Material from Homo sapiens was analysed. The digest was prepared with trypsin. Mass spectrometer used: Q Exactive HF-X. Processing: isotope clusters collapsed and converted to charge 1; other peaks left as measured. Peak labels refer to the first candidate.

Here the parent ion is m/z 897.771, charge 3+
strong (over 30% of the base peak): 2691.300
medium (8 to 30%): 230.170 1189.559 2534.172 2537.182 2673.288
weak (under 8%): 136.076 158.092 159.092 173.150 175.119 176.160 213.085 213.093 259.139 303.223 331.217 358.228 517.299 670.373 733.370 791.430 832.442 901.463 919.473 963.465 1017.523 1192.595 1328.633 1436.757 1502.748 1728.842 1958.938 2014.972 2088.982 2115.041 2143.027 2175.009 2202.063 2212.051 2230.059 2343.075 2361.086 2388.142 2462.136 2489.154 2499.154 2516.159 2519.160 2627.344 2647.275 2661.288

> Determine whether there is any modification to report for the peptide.
Yes, the peptide carries a TMT 6/10/11-plex tag on the N-terminus.

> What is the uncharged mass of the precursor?
First m/z − 1.00728, then × 3: 2690.291 Da.

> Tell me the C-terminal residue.
R, arginine.

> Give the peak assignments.
175.119: y1, 963.465: y8, 1189.559: y10, 1958.938: y16, 2175.009: y18, 2361.086: y19, 331.217: b1, 517.299: b2, 733.370: b4, 832.442: b5, 919.473: b6, 1502.748: b10, 1728.842: b12, 2014.972: b15, 2143.027: b16, 2230.059: b17, 158.092: y1-NH3, 259.139: y2-NH3, 2343.075: y19-H2O, 901.463: b6-H2O, 1328.633: b9-H2O, 2212.051: b17-H2O, 303.223: a1, 2115.041: a16, 2202.063: a17, 2691.300: prec, 136.076: Y immonium, 159.092: W immonium, 230.170: tag ion

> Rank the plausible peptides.
  (+229.16)-TWSEVSYTYRPETQGQSWTR [very high, 99%]

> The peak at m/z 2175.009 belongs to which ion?
That's y18 at m/z 2175.009, in other words the last 18 residues (SEVSYTYRPETQGQSWTR), charge 1+.

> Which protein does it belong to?
USP6 N-terminal-like protein (USP6NL, Q92738), residues 735 to 754.

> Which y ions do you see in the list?
y1, y8, y10, y16, y18 and y19.